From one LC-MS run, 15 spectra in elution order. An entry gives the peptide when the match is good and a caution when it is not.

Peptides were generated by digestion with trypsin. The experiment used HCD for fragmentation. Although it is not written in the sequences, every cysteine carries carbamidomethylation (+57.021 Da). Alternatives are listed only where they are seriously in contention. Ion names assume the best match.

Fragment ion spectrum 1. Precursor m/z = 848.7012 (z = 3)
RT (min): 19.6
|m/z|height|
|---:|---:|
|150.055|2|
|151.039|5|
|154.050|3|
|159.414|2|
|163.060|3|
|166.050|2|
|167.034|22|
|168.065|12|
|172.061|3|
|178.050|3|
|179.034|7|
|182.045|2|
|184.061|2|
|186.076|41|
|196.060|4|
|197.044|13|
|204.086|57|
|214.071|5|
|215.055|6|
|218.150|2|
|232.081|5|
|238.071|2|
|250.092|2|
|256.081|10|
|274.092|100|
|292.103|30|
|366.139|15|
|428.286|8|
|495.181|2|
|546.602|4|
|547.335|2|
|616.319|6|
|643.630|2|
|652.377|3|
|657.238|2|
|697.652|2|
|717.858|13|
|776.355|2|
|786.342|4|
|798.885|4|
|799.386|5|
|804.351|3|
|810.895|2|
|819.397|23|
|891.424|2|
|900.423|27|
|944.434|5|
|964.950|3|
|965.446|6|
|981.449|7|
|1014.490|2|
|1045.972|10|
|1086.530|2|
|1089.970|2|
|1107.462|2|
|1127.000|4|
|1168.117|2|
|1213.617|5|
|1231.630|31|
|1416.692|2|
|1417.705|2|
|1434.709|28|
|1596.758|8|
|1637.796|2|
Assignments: none
Leading candidate: none found

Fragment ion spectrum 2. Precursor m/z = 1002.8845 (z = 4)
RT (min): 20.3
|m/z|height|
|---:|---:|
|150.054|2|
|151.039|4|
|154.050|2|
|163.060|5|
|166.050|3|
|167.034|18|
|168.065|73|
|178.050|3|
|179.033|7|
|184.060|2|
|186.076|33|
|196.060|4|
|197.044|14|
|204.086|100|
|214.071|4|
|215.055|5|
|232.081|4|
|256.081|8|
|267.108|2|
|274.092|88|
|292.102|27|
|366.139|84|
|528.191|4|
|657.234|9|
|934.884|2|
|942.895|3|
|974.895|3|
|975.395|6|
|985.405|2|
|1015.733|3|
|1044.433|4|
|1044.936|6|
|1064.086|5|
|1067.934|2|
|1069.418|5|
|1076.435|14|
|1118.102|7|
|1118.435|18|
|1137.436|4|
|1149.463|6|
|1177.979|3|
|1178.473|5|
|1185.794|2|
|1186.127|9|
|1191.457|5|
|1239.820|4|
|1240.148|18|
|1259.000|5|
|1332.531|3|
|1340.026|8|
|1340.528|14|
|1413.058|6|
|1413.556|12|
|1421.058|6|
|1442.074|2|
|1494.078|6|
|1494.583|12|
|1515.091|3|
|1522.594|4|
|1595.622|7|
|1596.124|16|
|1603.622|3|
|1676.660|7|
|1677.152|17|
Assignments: none
Leading candidate: unassigned

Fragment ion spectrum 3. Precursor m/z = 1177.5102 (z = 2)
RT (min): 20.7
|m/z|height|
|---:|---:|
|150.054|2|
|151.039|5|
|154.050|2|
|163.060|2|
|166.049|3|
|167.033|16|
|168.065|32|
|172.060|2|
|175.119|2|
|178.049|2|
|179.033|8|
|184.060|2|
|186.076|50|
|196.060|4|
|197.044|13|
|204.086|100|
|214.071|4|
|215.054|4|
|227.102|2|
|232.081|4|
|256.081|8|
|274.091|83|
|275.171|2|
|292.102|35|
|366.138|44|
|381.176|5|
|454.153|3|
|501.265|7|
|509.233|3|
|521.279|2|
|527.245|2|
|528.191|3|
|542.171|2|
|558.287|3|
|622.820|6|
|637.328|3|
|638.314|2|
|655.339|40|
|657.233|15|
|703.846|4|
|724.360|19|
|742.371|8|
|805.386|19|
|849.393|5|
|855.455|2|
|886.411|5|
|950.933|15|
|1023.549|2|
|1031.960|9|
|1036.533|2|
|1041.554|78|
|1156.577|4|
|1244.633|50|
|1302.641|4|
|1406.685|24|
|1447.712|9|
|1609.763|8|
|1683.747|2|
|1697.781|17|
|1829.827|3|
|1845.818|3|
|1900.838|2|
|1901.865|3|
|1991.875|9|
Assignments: 275.171 is y2 +QK | 501.265 is y4 +PE | 558.287 is y5 +G | 655.339 is y6 +P | 742.371 is y7 +S | 855.455 is y8 +L | 637.328 is y6-H2O | 638.314 is y6-NH3 | 724.360 is y7-H2O | 168.065 is HexNAc-2H2O | 186.076 is HexNAc-H2O | 204.086 is HexNAc | 274.091 is NeuAc-H2O | 292.102 is NeuAc | 366.138 is HexHexNAc | 521.279 is Y0 2+ | 528.191 is Hex2HexNAc | 622.820 is Y1 2+ | 657.233 is HexHexNAcNeuAc | 1041.554 is Y0 | 1244.633 is Y1 | 227.102 is int(PE) | 381.176 is int(PGPE) | 509.233 is int(PGPEQ)
Leading candidate: VSLSPGPEQK, carrying O-linked sugar of composition HexNAc2Hex2NeuAc2 (+1312.455 Da) at an undetermined site [0.90]

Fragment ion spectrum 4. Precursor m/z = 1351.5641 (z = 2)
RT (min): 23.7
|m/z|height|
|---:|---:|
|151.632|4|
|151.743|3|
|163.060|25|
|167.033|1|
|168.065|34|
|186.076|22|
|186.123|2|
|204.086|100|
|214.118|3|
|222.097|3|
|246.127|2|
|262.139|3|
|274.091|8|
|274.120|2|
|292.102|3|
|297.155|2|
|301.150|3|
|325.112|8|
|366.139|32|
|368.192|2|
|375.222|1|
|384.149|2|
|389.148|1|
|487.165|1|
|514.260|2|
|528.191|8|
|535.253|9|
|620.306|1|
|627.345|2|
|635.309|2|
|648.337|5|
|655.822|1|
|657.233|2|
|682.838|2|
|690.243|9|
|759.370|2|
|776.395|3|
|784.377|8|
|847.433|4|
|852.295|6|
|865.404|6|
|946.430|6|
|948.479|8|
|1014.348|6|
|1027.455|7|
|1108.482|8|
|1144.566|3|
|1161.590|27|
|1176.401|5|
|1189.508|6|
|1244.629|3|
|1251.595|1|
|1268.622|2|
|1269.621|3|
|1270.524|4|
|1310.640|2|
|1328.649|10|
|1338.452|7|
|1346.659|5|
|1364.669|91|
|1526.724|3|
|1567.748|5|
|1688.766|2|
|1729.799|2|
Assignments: 262.139 is y2 +DK | 375.222 is y3 +I | 535.253 is y4 +C | 648.337 is y5 +I | 776.395 is y6 +Q | 847.433 is y7 +A | 948.479 is y8 +T | 214.118 is b2 +NV | 514.260 is b5 +TAQ | 627.345 is b6 +I | 759.370 is y6-NH3 | 297.155 is b3-H2O | 368.192 is b4-H2O | 186.123 is a2 | 168.065 is HexNAc-2H2O | 186.076 is HexNAc-H2O | 204.086 is HexNAc | 366.139 is HexHexNAc | 528.191 is Hex2HexNAc | 682.838 is Y1 2+ | 784.377 is Y2 2+ | 865.404 is Y3 2+ | 946.430 is Y4 2+ | 1027.455 is Y5 2+ | 1161.590 is Y0 | 1364.669 is Y1 | 1567.748 is Y2 | 1729.799 is Y3 | 246.127 is int(IC-CO) | 274.120 is int(IC) | 301.150 is int(TAQ) | 389.148 is int(CID)
Leading candidate: NVTAQICIDK carrying about 1541 Da of N-glycan of unsettled composition [0.90]

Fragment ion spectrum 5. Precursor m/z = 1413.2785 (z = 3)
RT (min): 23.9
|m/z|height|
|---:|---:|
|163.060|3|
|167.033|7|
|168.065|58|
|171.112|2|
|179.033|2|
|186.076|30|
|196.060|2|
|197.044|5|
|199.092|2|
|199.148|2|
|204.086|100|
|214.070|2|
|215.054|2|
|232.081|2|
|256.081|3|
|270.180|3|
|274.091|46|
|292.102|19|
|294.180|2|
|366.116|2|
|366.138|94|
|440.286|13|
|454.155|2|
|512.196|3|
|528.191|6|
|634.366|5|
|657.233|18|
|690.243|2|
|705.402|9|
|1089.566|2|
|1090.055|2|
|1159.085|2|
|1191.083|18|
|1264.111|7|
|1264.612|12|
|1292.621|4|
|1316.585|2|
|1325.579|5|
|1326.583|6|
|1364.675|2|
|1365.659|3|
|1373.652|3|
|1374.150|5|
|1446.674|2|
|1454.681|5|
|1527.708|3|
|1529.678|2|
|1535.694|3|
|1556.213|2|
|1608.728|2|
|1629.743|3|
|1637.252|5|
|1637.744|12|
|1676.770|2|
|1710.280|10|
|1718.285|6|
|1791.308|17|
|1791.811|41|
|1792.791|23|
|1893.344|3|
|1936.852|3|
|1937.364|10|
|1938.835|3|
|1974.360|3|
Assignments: 440.286 is y4 | 171.112 is b2 +VA | 270.180 is b3 +V | 634.366 is b6 +VQH | 705.402 is b7 +A | 1527.708 is y15-NH3 | 168.065 is HexNAc-2H2O | 186.076 is HexNAc-H2O | 204.086 is HexNAc | 274.091 is NeuAc-H2O | 292.102 is NeuAc | 366.138 is HexHexNAc | 512.196 is HexHexNAcFuc | 528.191 is Hex2HexNAc | 657.233 is HexHexNAcNeuAc | 1191.083 is Y1 2+ | 1264.111 is Y1+Fuc 2+ | 1292.621 is Y2 2+ | 1365.659 is Y2+Fuc 2+ | 1373.652 is Y3 2+ | 1454.681 is Y4 2+ | 1535.694 is Y5 2+ | 294.180 is int(PPV) | 1264.612 is Y1+Fuc 2+ 13C | 1374.150 is Y3 2+ 13C
Leading candidate: VAVVQHAPSESVDN(+2059.73)ASM(+15.99)PPVK [0.90]

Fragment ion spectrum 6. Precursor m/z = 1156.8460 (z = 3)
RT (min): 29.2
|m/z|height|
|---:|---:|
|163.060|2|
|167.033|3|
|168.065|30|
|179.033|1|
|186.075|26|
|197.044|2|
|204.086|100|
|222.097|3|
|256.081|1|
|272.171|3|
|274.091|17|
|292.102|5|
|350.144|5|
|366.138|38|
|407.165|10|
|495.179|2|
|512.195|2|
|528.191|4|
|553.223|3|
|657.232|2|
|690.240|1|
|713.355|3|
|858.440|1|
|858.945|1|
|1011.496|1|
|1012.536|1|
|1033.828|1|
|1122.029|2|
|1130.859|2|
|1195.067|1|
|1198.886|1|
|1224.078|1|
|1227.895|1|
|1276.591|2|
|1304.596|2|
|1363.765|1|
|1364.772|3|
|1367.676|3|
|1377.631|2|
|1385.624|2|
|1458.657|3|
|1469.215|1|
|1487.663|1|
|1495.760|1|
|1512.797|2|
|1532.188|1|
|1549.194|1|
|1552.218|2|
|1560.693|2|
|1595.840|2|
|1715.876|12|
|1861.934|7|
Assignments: none
Leading candidate: none found

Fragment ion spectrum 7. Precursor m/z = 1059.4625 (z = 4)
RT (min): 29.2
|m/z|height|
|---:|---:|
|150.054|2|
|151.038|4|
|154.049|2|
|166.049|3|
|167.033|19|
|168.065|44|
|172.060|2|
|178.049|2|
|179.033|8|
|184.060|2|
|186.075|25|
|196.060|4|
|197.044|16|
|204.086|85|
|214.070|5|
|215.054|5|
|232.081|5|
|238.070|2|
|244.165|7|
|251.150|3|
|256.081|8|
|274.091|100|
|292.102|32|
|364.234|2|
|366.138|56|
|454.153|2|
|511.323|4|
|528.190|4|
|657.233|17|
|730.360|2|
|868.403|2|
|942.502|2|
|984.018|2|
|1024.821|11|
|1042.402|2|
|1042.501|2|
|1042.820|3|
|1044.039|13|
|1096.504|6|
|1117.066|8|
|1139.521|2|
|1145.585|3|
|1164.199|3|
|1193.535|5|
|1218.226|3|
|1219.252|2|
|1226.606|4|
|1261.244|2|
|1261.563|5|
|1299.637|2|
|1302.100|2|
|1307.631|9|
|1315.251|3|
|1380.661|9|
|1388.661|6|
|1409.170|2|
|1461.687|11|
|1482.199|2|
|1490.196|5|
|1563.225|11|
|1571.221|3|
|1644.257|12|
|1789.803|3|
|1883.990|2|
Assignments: none
Leading candidate: unidentified

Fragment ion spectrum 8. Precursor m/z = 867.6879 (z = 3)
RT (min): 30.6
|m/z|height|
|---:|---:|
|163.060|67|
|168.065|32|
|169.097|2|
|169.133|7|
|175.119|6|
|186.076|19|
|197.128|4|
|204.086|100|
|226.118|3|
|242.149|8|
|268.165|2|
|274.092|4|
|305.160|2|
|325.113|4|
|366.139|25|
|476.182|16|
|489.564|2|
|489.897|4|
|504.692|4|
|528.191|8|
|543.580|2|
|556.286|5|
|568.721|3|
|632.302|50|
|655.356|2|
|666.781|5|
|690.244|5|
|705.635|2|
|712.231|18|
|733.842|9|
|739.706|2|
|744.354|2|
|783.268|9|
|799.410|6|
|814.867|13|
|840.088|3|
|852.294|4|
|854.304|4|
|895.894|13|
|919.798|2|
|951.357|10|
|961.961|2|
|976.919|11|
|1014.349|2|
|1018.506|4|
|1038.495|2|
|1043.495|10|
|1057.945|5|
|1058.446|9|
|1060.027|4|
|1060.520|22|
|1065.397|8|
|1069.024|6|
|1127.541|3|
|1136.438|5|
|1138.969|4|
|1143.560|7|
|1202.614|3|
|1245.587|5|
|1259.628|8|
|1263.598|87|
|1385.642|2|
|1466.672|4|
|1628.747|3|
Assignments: 175.119 is y1 +R | 556.286 is y4 +SFF | 655.356 is y5 +V | 799.410 is y7 +GS | 305.160 is y2-NH3 | 168.065 is HexNAc-2H2O | 186.076 is HexNAc-H2O | 204.086 is HexNAc | 366.139 is HexHexNAc | 489.564 is Y2 3+ | 528.191 is Hex2HexNAc | 543.580 is Y3 3+ | 632.302 is Y1 2+ | 733.842 is Y2 2+ | 814.867 is Y3 2+ | 895.894 is Y4 2+ | 976.919 is Y5 2+ | 1060.520 is Y0 | 1263.598 is Y1 | 1466.672 is Y2 | 1628.747 is Y3 | 489.897 is Y2 3+ 13C
Leading candidate: FN(+1540.53)GSVSFFR [0.90]

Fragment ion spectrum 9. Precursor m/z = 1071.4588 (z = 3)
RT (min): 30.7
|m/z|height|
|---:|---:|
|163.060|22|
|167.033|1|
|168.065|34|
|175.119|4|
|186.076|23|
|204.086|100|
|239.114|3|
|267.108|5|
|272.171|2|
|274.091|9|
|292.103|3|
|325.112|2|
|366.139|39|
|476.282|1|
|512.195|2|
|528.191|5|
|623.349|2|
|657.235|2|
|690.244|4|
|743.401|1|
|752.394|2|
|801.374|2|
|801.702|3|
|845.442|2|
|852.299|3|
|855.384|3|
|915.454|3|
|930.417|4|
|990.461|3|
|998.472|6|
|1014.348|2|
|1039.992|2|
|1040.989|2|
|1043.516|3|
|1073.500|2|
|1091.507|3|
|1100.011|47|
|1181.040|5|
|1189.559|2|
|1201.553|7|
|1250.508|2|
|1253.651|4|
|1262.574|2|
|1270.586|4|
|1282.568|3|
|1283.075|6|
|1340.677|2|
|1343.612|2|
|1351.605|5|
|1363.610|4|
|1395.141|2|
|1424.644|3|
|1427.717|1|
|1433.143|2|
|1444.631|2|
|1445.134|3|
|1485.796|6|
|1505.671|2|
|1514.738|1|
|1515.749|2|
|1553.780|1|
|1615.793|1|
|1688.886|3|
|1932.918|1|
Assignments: 175.119 is y1 +R | 476.282 is y4 +SLT | 623.349 is y5 +F | 752.394 is y6 +E | 915.454 is y7 +Y | 1043.516 is y8 +Q | 1253.651 is y10 +PI | 1340.677 is y11 +S | 1427.717 is y12 +S | 1514.738 is y13 +S | 1615.793 is y14 +T | 267.108 is b2 +HE | 239.114 is a2 | 168.065 is HexNAc-2H2O | 186.076 is HexNAc-H2O | 204.086 is HexNAc | 366.139 is HexHexNAc | 528.191 is Hex2HexNAc | 801.374 is Y2 3+ | 855.384 is Y3 3+ | 998.472 is Y0 2+ | 1100.011 is Y1 2+ | 1201.553 is Y2 2+ | 1282.568 is Y3 2+ | 1363.610 is Y4 2+ | 1444.631 is Y5 2+ | 801.702 is Y2 3+ 13C | 1283.075 is Y3 2+ 13C | 1445.134 is Y5 2+ 13C | 1515.749 is y13 13C
Leading candidate: HENTSSSPIQYEFSLTR, glycosylated (about 1216 Da of glycan, composition uncertain) [0.90]

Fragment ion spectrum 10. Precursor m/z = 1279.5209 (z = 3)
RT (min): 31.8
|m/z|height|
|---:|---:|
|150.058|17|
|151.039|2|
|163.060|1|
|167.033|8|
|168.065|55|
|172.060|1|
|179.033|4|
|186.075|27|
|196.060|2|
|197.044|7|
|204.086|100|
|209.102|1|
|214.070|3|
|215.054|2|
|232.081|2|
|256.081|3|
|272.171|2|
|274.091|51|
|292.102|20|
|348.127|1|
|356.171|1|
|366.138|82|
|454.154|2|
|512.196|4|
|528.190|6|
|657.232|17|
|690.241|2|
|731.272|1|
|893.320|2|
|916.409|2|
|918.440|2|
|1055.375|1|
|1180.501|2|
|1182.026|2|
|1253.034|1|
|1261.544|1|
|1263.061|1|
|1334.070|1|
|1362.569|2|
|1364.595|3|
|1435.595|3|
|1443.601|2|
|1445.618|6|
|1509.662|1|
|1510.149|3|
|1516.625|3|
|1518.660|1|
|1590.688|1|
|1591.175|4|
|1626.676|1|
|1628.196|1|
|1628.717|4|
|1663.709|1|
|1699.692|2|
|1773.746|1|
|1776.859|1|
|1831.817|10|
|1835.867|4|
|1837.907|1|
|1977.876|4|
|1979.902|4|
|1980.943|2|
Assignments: none
Leading candidate: no confident match

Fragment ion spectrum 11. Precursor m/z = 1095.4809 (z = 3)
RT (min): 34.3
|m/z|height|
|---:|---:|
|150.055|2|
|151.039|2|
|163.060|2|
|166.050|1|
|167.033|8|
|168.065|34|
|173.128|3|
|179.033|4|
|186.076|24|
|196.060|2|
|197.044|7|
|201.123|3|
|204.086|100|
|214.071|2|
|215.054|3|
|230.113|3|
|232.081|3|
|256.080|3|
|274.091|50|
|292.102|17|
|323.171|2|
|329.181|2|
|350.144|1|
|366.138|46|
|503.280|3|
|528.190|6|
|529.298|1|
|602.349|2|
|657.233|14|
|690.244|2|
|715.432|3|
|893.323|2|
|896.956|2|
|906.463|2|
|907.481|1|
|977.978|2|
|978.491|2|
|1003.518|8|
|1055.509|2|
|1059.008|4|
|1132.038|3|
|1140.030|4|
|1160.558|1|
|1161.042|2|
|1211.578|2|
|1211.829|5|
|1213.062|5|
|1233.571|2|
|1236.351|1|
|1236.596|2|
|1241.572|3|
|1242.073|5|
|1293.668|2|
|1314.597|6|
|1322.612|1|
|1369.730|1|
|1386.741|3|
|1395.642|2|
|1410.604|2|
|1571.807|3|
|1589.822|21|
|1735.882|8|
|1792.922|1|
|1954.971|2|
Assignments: 503.280 is y4 | 602.349 is y5 +V | 715.432 is y6 +L | 201.123 is a2 | 168.065 is HexNAc-2H2O | 186.076 is HexNAc-H2O | 204.086 is HexNAc | 274.091 is NeuAc-H2O | 292.102 is NeuAc | 366.138 is HexHexNAc | 528.190 is Hex2HexNAc | 657.233 is HexHexNAcNeuAc | 896.956 is Y2 2+ | 977.978 is Y3 2+ | 1059.008 is Y4 2+ | 1140.030 is Y5 2+ | 1386.741 is Y0 | 1589.822 is Y1 | 1735.882 is Y1+Fuc | 1792.922 is Y2 | 1954.971 is Y3
Leading candidate: EVN(+1897.68)DTLLVNELK [0.90]

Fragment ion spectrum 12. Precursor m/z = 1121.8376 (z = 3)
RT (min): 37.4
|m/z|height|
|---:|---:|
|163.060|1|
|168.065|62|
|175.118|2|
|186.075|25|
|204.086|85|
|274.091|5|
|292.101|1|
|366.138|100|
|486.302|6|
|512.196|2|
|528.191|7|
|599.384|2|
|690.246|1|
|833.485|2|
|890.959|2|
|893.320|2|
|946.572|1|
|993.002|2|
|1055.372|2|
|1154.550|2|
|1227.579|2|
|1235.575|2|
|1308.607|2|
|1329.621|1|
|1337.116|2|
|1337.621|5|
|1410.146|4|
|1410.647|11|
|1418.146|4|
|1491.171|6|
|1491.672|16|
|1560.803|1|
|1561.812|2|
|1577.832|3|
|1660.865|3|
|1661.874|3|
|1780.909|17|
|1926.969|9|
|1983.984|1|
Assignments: 175.118 is y1 +R | 486.302 is y4 +PTL | 599.384 is y5 +L | 833.485 is y7 +SF | 946.572 is y8 +L | 168.065 is HexNAc-2H2O | 186.075 is HexNAc-H2O | 204.086 is HexNAc | 366.138 is HexHexNAc | 528.191 is Hex2HexNAc | 890.959 is Y1 2+ | 1154.550 is Y4 2+ | 1235.575 is Y5 2+ | 1577.832 is Y0 | 1780.909 is Y1 | 1983.984 is Y2
Leading candidate: MIENGSLSFLPTLR carrying about 1785 Da of N-glycan of unsettled composition, taking the precursor as the M+1 isotope peak [0.90]

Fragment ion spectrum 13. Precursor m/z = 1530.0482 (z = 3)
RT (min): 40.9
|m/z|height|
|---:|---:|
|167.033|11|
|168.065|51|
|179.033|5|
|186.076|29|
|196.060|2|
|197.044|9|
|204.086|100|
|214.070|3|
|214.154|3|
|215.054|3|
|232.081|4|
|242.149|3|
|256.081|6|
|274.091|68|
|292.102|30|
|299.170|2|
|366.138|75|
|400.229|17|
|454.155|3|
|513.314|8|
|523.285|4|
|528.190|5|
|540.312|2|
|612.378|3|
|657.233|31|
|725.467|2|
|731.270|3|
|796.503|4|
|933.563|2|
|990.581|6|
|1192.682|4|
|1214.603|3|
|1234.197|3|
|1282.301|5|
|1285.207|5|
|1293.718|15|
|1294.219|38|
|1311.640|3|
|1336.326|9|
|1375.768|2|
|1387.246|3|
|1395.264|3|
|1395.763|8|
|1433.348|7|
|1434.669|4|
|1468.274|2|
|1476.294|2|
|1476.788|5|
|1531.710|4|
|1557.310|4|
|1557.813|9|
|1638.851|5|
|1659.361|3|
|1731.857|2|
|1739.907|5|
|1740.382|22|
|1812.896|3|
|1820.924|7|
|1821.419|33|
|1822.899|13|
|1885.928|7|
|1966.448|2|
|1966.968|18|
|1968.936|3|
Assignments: 400.229 is y4 | 513.314 is y5 +L | 612.378 is y6 +V | 725.467 is y7 +L | 796.503 is y8 +A | 933.563 is y9 +H | 990.581 is y10 +G | 1375.768 is y14 | 242.149 is b2 +QL | 540.312 is b5 +INA | 523.285 is b5-NH3 | 214.154 is a2 | 168.065 is HexNAc-2H2O | 186.076 is HexNAc-H2O | 204.086 is HexNAc | 274.091 is NeuAc-H2O | 292.102 is NeuAc | 366.138 is HexHexNAc | 528.190 is Hex2HexNAc | 657.233 is HexHexNAcNeuAc | 1293.718 is Y1 2+ | 1395.264 is Y2 2+ | 1476.294 is Y3 2+ | 1557.310 is Y4 2+ | 299.170 is int(INA) | 1294.219 is Y1 2+ 13C | 1395.763 is Y2 2+ 13C | 1476.788 is Y3 2+ 13C | 1557.813 is Y4 2+ 13C
Leading candidate: QLINALQIN(+2204.77)NTAVGHALVLPAGR [0.90]

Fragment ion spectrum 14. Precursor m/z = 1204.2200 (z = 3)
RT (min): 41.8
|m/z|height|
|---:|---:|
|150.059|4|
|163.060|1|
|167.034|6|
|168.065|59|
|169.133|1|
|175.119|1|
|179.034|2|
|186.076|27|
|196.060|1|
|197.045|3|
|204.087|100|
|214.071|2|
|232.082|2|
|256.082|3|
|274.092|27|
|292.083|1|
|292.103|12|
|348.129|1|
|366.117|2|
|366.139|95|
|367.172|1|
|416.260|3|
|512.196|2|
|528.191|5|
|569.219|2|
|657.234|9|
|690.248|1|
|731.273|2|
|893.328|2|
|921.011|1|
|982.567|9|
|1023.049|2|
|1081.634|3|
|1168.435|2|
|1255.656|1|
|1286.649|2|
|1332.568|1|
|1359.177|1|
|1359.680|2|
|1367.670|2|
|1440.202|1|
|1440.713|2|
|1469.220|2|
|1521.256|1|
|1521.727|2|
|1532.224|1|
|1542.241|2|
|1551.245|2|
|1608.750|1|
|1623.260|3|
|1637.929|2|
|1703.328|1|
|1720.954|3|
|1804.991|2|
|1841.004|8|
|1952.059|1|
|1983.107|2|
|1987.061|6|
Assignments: 175.119 is y1 +R | 416.260 is y3 +QL | 982.567 is y8 | 1081.634 is y9 +V | 168.065 is HexNAc-2H2O | 186.076 is HexNAc-H2O | 204.087 is HexNAc | 366.139 is HexHexNAc | 512.196 is HexHexNAcFuc | 528.191 is Hex2HexNAc | 921.011 is Y1 2+ | 1637.929 is Y0 | 1841.004 is Y1 | 1987.061 is Y1+Fuc
Leading candidate: NLTEVVPQLLDQLR with an N-glycan of about 1972 Da, composition not settled, taking the precursor as the M+1 isotope peak [0.90]

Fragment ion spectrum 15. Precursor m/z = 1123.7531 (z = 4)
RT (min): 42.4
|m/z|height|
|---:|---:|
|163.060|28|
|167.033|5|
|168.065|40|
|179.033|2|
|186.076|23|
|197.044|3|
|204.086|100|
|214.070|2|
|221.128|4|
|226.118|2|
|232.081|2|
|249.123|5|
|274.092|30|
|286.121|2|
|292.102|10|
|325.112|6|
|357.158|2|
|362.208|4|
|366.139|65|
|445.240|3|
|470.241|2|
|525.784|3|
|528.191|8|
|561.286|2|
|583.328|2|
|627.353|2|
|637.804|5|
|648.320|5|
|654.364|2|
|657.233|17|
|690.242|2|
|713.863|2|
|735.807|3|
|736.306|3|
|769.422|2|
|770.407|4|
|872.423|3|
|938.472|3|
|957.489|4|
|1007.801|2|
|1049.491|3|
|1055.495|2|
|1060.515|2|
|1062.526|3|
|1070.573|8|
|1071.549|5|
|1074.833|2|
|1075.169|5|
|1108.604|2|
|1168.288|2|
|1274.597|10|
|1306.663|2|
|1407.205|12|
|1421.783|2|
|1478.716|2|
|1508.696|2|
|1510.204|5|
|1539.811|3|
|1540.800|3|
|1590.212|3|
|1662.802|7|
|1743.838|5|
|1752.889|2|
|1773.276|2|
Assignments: none
Leading candidate: none found